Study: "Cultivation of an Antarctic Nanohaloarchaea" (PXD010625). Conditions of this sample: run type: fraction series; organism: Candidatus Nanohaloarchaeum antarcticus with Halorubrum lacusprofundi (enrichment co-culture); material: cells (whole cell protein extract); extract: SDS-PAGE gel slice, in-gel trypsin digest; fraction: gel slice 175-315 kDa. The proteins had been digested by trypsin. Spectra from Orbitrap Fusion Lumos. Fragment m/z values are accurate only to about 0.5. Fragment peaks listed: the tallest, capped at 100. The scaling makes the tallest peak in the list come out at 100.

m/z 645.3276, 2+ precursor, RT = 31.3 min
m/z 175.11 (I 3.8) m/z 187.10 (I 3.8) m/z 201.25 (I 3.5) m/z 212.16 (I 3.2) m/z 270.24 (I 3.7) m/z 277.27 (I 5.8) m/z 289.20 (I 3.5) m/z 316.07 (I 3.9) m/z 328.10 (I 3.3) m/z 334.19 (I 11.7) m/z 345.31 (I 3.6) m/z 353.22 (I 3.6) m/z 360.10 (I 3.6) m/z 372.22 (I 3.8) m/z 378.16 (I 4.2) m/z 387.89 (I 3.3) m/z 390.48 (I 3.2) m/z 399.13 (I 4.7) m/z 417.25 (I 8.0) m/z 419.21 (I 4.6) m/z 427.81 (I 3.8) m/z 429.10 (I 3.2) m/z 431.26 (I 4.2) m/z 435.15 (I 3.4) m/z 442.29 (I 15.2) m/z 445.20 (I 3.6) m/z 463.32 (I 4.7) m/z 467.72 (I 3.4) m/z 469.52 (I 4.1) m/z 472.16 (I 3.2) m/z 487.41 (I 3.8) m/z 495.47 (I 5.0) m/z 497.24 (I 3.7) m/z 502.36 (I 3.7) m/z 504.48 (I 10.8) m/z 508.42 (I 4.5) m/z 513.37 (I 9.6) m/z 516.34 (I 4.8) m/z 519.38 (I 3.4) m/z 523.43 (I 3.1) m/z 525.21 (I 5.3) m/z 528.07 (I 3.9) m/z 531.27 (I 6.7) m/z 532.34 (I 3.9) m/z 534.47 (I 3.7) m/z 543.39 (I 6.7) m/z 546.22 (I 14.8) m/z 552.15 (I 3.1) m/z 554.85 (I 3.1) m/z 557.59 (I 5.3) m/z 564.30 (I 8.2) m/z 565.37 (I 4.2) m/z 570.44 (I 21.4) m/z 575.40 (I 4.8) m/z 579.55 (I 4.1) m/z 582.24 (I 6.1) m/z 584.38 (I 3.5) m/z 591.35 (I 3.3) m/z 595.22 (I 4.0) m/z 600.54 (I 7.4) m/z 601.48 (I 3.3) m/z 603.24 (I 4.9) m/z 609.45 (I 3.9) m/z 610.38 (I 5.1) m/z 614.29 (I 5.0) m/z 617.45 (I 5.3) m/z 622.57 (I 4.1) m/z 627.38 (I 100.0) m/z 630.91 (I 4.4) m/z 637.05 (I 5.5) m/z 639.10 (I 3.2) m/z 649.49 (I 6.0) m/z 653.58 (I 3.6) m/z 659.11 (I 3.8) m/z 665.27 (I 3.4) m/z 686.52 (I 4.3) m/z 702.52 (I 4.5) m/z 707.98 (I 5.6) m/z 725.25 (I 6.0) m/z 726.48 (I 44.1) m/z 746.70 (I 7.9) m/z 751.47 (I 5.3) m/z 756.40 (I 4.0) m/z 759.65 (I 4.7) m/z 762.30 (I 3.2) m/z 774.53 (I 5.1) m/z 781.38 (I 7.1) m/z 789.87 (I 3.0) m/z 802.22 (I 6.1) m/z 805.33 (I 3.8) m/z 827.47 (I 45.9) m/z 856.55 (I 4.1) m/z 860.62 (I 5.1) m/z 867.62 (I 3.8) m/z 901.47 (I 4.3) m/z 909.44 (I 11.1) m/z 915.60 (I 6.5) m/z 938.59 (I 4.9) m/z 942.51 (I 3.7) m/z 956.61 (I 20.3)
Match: DAFETVGGAPLGR (confidence 99%)
Calculated mass: 1288.6412 Da | Error: -0.4 ppm | Explained intensity: 46% | Residues whose order the peaks leave open: D1-A2, L11-G12
Ion assignments: 175.11: y1, 187.10: b2, 334.19: b3, 345.31: y3, 442.29: y4, 445.20: b4-18, 463.32: b4, 513.37: y5, 546.22: b5-18, 564.30: b5, 570.44: y6, 610.38: y7-17, 627.38: y7, 726.48: y8, 827.47: y9, 938.59: y10-18, 956.61: y10